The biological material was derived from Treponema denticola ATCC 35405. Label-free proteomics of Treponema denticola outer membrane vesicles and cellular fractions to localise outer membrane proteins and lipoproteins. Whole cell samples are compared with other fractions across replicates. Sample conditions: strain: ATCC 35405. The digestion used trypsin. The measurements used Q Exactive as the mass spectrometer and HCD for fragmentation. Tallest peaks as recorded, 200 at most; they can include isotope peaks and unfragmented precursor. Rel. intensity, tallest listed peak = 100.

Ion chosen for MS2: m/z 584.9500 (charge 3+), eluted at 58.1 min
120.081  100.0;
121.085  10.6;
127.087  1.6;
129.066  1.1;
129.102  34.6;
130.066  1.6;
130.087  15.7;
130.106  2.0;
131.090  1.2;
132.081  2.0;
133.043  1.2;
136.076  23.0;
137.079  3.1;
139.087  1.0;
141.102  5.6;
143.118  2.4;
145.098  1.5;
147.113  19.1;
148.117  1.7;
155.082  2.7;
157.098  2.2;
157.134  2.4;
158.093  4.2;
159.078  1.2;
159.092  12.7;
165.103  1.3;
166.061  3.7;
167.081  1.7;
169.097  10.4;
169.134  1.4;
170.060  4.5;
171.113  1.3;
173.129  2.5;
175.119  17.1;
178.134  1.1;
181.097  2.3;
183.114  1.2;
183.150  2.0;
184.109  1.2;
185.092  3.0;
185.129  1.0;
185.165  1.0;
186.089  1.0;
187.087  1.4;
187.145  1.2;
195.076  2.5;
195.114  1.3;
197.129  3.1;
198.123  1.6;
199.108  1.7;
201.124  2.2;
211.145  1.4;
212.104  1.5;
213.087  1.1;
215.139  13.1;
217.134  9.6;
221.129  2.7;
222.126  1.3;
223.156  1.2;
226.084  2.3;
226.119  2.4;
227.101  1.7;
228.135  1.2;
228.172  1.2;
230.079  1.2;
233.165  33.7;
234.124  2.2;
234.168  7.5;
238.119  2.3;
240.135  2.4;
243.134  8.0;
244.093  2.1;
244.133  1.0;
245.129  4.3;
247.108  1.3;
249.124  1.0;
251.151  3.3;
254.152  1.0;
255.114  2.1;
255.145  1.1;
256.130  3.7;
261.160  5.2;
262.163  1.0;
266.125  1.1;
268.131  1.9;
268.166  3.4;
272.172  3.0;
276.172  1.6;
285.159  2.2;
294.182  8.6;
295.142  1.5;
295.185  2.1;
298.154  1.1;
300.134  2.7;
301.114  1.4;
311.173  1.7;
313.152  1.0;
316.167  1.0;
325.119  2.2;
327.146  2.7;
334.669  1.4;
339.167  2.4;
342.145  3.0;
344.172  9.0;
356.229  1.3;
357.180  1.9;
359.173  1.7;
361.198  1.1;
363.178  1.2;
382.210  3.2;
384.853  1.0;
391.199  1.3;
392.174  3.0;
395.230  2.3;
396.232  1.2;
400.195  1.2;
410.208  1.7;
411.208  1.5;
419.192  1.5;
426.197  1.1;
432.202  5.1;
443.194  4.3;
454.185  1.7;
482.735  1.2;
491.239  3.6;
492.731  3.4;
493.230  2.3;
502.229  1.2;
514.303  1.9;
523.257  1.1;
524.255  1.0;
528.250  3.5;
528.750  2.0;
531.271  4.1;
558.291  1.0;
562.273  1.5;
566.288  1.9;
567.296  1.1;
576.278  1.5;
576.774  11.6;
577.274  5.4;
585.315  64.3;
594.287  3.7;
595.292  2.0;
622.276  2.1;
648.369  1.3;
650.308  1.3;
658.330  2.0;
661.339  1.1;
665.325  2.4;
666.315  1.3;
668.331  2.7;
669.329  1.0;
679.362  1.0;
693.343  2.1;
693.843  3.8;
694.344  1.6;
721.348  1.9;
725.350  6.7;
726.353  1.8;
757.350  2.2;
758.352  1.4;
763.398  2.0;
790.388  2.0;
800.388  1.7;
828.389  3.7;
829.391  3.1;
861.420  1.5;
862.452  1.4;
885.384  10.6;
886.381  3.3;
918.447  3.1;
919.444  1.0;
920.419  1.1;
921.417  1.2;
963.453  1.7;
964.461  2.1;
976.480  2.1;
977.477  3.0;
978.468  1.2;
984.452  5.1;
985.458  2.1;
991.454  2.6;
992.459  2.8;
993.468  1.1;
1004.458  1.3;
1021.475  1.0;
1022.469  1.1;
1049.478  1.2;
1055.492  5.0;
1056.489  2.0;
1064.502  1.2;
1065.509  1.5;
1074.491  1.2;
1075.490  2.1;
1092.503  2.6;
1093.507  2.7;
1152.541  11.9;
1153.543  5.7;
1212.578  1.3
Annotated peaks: {"175.119": "y1 +R", "272.172": "y2 +P", "432.202": "y3 +C(cam)", "531.271": "y4 +V", "668.331": "y5 +H", "334.669": "y5++", "725.350": "y6 +G", "363.178": "y6++", "885.384": "y7 +C(cam)", "443.194": "y7++", "984.452": "y8 +V", "492.731": "y8++", "1055.492": "y9 +A", "528.250": "y9++", "1152.541": "y10 +P", "576.774": "y10++", "650.308": "y11++ +F", "243.134": "b2 +LE", "357.180": "b3 +N", "158.093": "y1-NH3", "255.145": "y2-NH3", "339.167": "b3-H2O", "215.139": "a2", "268.166": "internal PAV", "316.167": "internal FPA", "359.173": "internal NPF", "454.185": "internal VC(cam)GH", "622.276": "internal PAVC(cam)GH", "120.081": "F immonium", "133.043": "C(cam) immonium", "121.085": "F immonium M+1", "493.230": "y8++ M+1", "528.750": "y9++ M+1", "577.274": "y10++ M+1", "669.329": "y5 M+1", "726.353": "y6 M+1", "886.381": "y7 M+1", "985.458": "y8 M+1", "1056.489": "y9 M+1", "1153.543": "y10 M+1"}
Proposed sequence: LENPFPAVC(cam)GHVC(cam)PR
Estimated probability: 99%
Formula: C76H117N23O21S2; Monoisotopic mass: 1751.8236 Da; Matched intensity: 34%; Cleavages seen: 13 of 14; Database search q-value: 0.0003; Taxon: Treponema denticola; Precursor neutral mass: 1751.828 Da; Order not shown by the fragments: L1-E2